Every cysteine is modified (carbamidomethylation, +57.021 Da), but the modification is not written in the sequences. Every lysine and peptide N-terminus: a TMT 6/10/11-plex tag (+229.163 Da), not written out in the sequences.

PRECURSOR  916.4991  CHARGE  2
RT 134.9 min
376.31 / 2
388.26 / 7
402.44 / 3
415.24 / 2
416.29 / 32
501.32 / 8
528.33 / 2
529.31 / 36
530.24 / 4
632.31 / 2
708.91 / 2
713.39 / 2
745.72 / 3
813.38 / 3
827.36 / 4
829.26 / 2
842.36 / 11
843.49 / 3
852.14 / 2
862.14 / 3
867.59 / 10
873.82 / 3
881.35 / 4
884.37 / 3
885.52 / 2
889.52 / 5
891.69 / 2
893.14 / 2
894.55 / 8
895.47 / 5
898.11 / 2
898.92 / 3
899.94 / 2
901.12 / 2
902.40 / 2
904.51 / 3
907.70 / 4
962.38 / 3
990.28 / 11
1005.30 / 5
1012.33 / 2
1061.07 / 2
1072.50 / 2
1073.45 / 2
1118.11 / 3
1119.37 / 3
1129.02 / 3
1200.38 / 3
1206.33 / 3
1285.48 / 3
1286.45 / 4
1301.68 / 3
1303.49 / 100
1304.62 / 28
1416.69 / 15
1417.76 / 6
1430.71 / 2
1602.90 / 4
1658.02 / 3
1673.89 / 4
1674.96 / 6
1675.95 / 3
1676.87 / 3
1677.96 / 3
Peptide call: WIPSNYPITENIR, very high
Chemical formula: C82[13C]4H131N20[15N]O23
Calculated mass: 1830.9831 Da
Mass error: +0.3 ppm
Intensity explained: 71%
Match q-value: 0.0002
Organism: Homo sapiens
Order not fixed by the main ion series: P3-S4, P7-I8, N11-R13
Annotated peaks: 388.26: a1+; 416.29: b1+; 501.32: a2+; 529.31: b2+; 530.24: b2+ M+1; 632.31: y5+; 708.91: y12++; 713.39: b4+; 827.36: b5+; 842.36: y7+; 843.49: y7+ M+1; 962.38: a6+; 990.28: b6+; 1005.30: y8+; 1119.37: y9+; 1200.38: b8+; 1285.48: y11-H2O+; 1286.45: y11-NH3+; 1301.68: b9+; 1303.49: y11+; 1304.62: y11+ M+1; 1416.69: y12+; 1417.76: y12+ M+1; 1430.71: b10+

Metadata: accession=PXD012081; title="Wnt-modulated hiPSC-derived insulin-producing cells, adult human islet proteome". Origin (species): Homo sapiens. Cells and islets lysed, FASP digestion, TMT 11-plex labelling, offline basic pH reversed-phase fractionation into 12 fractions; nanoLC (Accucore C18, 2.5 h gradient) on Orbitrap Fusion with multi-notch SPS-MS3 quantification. Sample details: run type: fraction series; material: hiPSC-derived pancreatic endocrine cells and adult pancreatic islets (mixed in TMT pool); extract: basic pH reversed-phase peptide fraction. The proteins were cleaved with trypsin. Note that the data were acquired on Orbitrap Fusion with CID fragmentation. Low-resolution MS/MS; allow 0.5 m/z on fragment masses.